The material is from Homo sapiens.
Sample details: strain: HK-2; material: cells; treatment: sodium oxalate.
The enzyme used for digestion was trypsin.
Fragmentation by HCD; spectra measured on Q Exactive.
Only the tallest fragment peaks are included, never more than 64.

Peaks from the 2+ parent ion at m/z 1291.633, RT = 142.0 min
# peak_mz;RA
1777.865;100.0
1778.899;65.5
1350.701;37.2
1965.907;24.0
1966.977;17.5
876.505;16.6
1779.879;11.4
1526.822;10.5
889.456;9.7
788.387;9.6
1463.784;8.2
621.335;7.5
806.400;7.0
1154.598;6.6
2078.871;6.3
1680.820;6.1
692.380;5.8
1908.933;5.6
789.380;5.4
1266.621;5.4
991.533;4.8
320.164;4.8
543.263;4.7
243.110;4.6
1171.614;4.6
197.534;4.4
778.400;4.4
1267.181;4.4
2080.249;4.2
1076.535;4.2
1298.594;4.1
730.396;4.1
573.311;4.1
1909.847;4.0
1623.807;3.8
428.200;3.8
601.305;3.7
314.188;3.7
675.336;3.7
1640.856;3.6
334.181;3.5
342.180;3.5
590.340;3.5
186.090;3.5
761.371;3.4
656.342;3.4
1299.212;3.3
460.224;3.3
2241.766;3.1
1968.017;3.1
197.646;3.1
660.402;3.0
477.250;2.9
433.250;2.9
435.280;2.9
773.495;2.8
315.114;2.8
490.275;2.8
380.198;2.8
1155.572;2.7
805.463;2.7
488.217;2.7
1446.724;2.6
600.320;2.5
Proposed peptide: FQLQEVMMEFQGPMPAGMLIER
Confidence: 60%
Other possibilities: ESMWDLSC[+57.0215]ETVREQLTNSIRK - 5%
More than one peptide fits the precursor and some of the fragments.
Explained peaks for the first candidate: 788.387: y14++, 1171.614: y11+, 1446.724: y13+